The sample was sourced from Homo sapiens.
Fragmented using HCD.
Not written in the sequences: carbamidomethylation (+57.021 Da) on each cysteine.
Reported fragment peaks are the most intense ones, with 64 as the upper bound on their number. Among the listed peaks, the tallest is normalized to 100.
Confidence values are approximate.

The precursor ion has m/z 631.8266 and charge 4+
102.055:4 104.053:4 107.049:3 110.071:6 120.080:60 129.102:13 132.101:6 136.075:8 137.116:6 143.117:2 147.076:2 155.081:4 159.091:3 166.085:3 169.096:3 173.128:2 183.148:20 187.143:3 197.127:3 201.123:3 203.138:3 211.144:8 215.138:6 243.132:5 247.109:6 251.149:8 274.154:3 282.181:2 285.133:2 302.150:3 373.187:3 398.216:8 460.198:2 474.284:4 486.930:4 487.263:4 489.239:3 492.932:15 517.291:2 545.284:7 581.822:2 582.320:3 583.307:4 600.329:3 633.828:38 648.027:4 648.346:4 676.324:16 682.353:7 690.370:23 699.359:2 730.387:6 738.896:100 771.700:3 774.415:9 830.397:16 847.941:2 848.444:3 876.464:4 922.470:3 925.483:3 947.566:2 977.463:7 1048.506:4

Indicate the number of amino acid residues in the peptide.
The peptide has 22 residues.

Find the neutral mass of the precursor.
Taking the proton mass 1.00728 off the m/z and then multiplying by 4 gives 2523.277 Da.

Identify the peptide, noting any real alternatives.
LHFFMPGFAPLTSRGSQQYRAL 99%

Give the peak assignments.
Imm-M at 104.053 | Imm-H at 110.071 | Imm-F at 120.080 | y(1)+ at 132.101 | Imm-Y at 136.075 | int PG at 155.081 | int AP at 169.096 | int PL-CO at 183.148 | int LT-CO at 187.143 | int LT-H2O at 197.127 | y(2)+ at 203.138 | int PL at 211.144 | int LT at 215.138 | b(2)+ at 251.149 | int APL at 282.181 | int HF at 285.133 | int PGF at 302.150 | int PGFA at 373.187 | b(3)+ at 398.216 | b(8)++ at 489.239 | y(13)+++ at 492.932 | a(4)+ at 517.291 | b(4)+ at 545.284 | y(10)++ at 583.307 | y(11)++ at 633.828 | b(5)+ at 676.324 | y(12)++ at 690.370 | y(13)-NH3++ at 730.387 | y(13)++ at 738.896 | y(14)++ at 774.415 | b(7)+ at 830.397 | y(15)++ at 847.941 | y(15)++ M+1 at 848.444 | y(16)++ at 876.464 | y(8)+ at 922.470 | b(8)+ at 977.463 | b(9)+ at 1048.506

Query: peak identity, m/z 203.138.
m/z: 203.138 | Ion: y(2)+ | Description: the last 2 residues (AL), charge 1+

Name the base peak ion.
m/z 738.896 corresponds to y(13)++, i.e. the last 13 residues (PLTSRGSQQYRAL), charge 2+.

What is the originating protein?
Tubulin beta-4A chain (TUBB4A, P04350), residues 263 to 284; number of other genes with the same peptide: 7.